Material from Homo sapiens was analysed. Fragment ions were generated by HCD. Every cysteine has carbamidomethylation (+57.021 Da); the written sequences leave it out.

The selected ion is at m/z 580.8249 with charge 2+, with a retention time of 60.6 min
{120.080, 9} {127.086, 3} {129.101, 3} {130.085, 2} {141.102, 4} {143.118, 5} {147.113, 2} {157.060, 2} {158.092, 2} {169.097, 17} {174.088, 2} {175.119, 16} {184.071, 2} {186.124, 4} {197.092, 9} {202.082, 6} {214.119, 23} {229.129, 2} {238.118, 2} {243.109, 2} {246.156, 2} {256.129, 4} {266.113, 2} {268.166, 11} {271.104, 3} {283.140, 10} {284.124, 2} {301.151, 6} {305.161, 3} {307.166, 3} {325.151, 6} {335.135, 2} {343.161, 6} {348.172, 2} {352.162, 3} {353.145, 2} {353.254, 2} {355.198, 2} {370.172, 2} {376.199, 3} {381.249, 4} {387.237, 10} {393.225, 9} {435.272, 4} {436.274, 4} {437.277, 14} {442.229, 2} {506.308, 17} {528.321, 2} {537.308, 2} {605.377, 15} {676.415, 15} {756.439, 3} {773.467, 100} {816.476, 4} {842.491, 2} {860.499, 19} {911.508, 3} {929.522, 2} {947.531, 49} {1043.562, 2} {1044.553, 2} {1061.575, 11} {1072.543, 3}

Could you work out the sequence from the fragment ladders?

The precursor at m/z 580.8249 with charge 2+ has a neutral mass of 1159.635 Da.

Series: y; read from: C-terminus; start: water plus a proton (19.018):
y1 175.119: +156.101 = R
y2 246.156: +71.037 = A
y3 393.225: +147.069 = F
y4 506.308: +113.083 = L/I
y5 605.377: +99.069 = V
y6 676.415: +71.038 = A
y7 773.467: +97.052 = P
y8 860.499: +87.032 = S
y9 947.531: +87.032 = S
y10 1061.575: +114.044 = N
The whole peptide (MH+) lies 99.07 above the last y ion, matching V

The b ions, taken from the N-terminus, build up from a proton (1.007):
b2 214.119: +213.112 = possibly G + R, or N + V (order not shown)
b3 301.151: +87.032 = S

Match: VNSSPAVIFAR, calculated mass 1159.635 Da. The steps do not tell L from I, so the letters chosen there are not shown by the ladders.

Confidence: almost certain, 99%
Matched peaks: 175.119 y1, 246.156 y2, 393.225 y3, 506.308 y4, 605.377 y5, 676.415 y6, 773.467 y7, 387.237 y7^2, 860.499 y8, 947.531 y9, 1061.575 y10, 214.119 b2, 301.151 b3, 158.092 y1-17, 229.129 y2-17, 376.199 y3-17, 756.439 y7-17, 842.491 y8-18, 929.522 y9-18, 1043.562 y10-18, 1044.553 y10-17, 197.092 b2-17, 283.140 b3-18, 284.124 b3-17, 370.172 b4-18, 186.124 a2, 141.102 int(PA-28), 169.097 int(PA), 174.088 int(NS-28), 184.071 int(NS-18), 202.082 int(NS), 238.118 int(SPA-18), 256.129 int(SPA), 268.166 int(PAV), 343.161 int(SSPA), 355.198 int(SPAV), 381.249 int(PAVI), 528.321 int(PAVIF), 120.080 Imm-F